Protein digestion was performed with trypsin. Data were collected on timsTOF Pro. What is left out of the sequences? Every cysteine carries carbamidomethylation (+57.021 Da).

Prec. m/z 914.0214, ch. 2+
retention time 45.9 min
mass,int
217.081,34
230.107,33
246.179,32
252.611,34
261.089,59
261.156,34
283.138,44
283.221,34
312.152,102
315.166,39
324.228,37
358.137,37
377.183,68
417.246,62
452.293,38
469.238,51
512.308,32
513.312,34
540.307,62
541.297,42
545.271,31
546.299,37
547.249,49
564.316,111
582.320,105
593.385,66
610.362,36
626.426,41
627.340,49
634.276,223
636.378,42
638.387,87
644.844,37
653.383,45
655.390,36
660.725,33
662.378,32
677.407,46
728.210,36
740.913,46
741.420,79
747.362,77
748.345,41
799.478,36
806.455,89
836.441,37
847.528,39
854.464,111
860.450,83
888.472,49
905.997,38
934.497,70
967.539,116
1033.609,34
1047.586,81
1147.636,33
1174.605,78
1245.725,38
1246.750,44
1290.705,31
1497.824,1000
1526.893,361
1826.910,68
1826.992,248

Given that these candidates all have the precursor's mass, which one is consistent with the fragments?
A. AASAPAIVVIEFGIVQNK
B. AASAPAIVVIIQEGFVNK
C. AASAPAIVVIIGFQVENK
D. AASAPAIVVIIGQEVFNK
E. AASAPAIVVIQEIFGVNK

Candidate E: AASAPAIVVIQEIFGVNK.

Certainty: high, 99%
What each peak is: y2 (261.156); b4-H2O (283.138); y4 (417.246); b6 (469.238); y5 (564.316); b7 (582.320); y6 (677.407); y15^2+ (799.478); y7 (806.455); y8 (934.497); y9 (1047.586); y11 (1245.725); y14 (1526.893)
Likely interfering peptide: NTIPILSNILLSAEGDR (2+), giving y5 (547.249); y6 (634.276); y7 (747.362); y8 (860.450); y11 (1174.605); y14 (1497.824)